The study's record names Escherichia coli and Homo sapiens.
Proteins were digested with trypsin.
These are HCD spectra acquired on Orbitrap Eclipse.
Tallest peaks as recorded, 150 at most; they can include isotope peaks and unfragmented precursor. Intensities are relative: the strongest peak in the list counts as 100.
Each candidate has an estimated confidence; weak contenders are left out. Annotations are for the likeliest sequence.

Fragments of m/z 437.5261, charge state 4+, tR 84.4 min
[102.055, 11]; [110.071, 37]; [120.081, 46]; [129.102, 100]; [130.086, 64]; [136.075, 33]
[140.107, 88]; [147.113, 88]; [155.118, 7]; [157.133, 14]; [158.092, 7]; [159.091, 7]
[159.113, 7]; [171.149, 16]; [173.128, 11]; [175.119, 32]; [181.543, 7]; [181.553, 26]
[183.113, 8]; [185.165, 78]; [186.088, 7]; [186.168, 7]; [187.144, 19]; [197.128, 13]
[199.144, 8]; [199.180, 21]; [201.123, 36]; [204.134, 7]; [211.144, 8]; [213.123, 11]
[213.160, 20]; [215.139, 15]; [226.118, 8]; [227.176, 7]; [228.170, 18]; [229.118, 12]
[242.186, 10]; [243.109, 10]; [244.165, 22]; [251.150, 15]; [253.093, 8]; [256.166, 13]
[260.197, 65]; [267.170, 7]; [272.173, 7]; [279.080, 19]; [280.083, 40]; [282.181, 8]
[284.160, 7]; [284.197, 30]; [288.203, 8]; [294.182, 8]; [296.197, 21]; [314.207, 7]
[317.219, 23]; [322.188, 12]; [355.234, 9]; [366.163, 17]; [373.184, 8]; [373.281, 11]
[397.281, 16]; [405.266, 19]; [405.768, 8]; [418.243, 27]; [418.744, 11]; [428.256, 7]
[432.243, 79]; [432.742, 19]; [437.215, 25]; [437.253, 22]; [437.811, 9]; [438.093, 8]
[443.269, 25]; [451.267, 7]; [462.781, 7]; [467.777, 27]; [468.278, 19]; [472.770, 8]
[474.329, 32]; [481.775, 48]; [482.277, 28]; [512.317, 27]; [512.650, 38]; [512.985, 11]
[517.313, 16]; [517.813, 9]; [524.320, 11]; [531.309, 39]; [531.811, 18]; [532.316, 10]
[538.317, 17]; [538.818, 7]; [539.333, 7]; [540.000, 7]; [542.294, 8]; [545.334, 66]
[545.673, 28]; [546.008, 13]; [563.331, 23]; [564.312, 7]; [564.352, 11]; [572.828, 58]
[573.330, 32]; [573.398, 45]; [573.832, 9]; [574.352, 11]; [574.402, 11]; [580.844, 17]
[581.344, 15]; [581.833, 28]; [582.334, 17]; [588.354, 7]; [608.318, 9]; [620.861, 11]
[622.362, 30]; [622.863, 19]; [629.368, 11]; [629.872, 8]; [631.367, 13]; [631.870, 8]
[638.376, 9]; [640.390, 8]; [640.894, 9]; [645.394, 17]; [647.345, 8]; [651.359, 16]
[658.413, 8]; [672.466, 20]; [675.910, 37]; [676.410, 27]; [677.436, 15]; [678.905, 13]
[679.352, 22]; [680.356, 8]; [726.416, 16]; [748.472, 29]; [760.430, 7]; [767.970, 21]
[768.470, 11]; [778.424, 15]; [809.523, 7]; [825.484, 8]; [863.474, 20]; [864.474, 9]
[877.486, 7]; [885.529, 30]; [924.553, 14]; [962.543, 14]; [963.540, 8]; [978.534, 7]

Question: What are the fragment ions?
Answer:
mz,ion
129.102,y1-H2O
147.113,y1
185.165,a2
545.334,y14(3+)
260.197,y2
130.086,y1-NH3
573.398,y5
512.650,y13(3+) iso1
110.071,imm(H)
675.910,y12(2+)
474.329,y4
545.673,y14(3+) iso1
512.317,y13(3+)
676.410,y12(2+) iso1
437.253,HVVT internal
767.970,y13(2+)
296.197,VTI-H2O internal
213.160,b2
672.466,y6
405.266,y7(2+)
187.144,y3(2+)
538.317,b9(2+)
397.281,b3
924.553,y8
546.008,y14(3+) iso2
678.905,b12-H2O(2+)
574.402,y5 iso1
373.281,y3
564.352,b5-H2O
512.985,y13(3+) iso2
768.470,y13(2+) iso1
242.186,y2-H2O
355.234,VK[Propionyl]A internal
640.894,y11(2+) iso1
405.768,y7(2+) iso1
199.144,b3(2+)
640.390,y11(2+)
538.818,b9(2+) iso1
186.168,a2 iso1
809.523,y7
314.207,VTI internal
462.781,y8(2+)

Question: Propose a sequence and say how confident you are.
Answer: IVK[Propionyl]ANKLDHVVTIIK (good, 90%)

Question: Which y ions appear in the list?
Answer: y1, y2, y3, y4, y5, y6, y7, y8, y11, y12, y13 and y14.

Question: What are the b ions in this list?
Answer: b2, b3 and b9.

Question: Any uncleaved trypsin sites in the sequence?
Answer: 1 skipped, after K6.